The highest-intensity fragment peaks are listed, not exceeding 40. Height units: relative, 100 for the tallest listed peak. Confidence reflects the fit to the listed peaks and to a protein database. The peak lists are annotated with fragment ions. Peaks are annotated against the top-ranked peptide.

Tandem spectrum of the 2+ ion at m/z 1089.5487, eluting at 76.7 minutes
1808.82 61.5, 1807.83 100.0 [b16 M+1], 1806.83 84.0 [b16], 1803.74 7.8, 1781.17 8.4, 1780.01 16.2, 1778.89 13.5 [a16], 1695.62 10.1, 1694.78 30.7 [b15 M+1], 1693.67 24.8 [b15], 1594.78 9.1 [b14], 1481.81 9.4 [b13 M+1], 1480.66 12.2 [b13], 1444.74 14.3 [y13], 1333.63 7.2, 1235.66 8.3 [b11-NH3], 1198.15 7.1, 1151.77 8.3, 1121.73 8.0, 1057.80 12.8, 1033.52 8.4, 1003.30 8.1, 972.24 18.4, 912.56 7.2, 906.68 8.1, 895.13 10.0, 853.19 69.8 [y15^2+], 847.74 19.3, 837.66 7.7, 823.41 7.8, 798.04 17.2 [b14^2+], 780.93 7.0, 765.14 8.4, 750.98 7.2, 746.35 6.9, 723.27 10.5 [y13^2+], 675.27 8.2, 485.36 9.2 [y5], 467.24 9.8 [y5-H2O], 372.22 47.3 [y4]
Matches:
* SSALDMENFRTEVNVLPGAK [0.90]
Modifications: none; Formula: C93H152N26O32S; Monoisotopic mass: 2177.0787 Da; Explained intensity: 63%; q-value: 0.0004; Protein: Inter-alpha-trypsin inhibitor heavy chain H2 (ITIH2, P19823); Residues: 157-176; Observed mass: 2177.083 Da; Stretches of unproven order: S1-D5, M6-E7, N8-V13, P17-K20

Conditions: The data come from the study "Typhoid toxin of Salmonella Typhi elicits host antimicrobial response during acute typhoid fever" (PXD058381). Origin (species): Homo sapiens. Plasma proteomics of human participants challenged with wild-type toxigenic or toxin-negative Salmonella Typhi, compared with uninfected baseline samples. The study asks which host proteins are released in response to typhoid toxin during bacteraemia. Sample details: material: blood plasma, immunodepleted of 14 abundant proteins. The protein sample was treated with trypsin for digestion. Instrument and fragmentation method: LTQ Orbitrap Elite, CID. Low-resolution MS/MS; allow 0.5 m/z on fragment masses.